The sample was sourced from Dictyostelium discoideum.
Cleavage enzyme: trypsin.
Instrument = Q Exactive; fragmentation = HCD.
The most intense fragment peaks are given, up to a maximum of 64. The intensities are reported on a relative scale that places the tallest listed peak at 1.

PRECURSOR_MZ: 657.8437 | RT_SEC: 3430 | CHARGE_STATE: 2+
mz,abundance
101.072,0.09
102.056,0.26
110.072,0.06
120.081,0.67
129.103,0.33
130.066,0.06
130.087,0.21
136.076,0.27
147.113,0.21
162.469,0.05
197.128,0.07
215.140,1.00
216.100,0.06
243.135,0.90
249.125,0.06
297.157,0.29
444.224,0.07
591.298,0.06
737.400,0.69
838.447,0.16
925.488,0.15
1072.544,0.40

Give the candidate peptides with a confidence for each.
IEFSTPAQFFK (99%)

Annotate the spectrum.
y1 147.113 | y6 737.400 | y7 838.447 | y8 925.488 | y9 1072.544 | b2 243.135 | y1-18 129.103 | y1-17 130.087 | a2 215.140 | PAQ internal 297.157 | PAQF internal 444.224 | PAQFF internal 591.298 | immonium Q 101.072 | immonium E 102.056 | immonium F 120.081

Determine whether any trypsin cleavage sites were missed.
Zero.

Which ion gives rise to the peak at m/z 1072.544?
The annotation at m/z 1072.544 is y9, which stands for the last 9 residues (FSTPAQFFK), charge 1+.